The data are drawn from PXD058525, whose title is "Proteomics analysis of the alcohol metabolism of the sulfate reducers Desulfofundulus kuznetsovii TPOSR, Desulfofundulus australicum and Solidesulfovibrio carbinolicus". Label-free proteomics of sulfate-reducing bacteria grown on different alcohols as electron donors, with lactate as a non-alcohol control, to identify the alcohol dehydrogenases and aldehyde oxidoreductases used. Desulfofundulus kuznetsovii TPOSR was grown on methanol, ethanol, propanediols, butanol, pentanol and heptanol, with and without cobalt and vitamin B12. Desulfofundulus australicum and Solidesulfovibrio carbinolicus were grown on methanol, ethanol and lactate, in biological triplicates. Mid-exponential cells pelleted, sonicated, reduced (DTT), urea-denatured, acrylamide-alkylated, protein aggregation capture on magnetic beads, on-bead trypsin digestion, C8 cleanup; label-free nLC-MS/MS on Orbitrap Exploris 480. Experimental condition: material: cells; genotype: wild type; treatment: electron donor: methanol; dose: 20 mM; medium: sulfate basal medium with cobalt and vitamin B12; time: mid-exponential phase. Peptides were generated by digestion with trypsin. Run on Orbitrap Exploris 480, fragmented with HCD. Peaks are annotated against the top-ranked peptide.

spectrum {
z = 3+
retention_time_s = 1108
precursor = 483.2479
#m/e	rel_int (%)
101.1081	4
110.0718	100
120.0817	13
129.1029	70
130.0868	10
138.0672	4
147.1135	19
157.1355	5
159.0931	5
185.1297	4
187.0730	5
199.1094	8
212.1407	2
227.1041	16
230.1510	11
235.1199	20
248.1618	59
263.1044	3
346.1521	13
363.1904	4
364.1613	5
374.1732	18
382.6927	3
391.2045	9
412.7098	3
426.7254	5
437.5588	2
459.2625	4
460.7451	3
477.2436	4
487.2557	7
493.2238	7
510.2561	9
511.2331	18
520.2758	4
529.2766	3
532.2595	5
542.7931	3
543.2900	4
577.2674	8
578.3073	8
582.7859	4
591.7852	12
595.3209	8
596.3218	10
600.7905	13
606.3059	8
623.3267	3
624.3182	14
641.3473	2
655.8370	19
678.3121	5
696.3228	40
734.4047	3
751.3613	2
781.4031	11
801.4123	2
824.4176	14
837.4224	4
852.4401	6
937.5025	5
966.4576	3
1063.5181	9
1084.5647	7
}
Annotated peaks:
ion	m/z
y(1)	147.1135
y(2)	248.1618
y(3)	363.1904
y(4)	510.2561
y(6)	696.3228
y(7)	824.4176
y(7)^2	412.7098
y(8)	937.5025
y(9)	1084.5647
y(9)^2	542.7931
y(11)^2	655.8370
y(11)^3	437.5588
b(2)	235.1199
b(3)	364.1613
b(4)	511.2331
b(5)	624.3182
b(10)^2	600.7905
y(1)-H2O	129.1029
y(1)-NH3	130.0868
y(2)-H2O	230.1510
y(6)-H2O	678.3121
y(8)-NH3^2	460.7451
b(3)-H2O	346.1521
b(4)-H2O	493.2238
b(5)-H2O	606.3059
b(6)-H2O	734.4047
b(10)-H2O^2	591.7852
a(5)	596.3218
precursor-H2O^3	477.2436
int. GE	187.0730
int. PE-CO	199.1094
int. PE	227.1041
int. FD	263.1044
int. PEF	374.1732
int. PEFI	487.2557
Imm-K	101.1081
Imm-H	110.0718
Imm-F	120.0817
y(9)^2 iso1	543.2900
Interpretation: HPEFIKGEFDTK (very high)
Calculated mass: 1446.7143 Da | Precursor mass error: +5.2 ppm | Matched intensity: 83% | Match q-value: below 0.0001 | Protein: Pyruvate carboxylase (C3Y92_12890, A0A4P6HN69)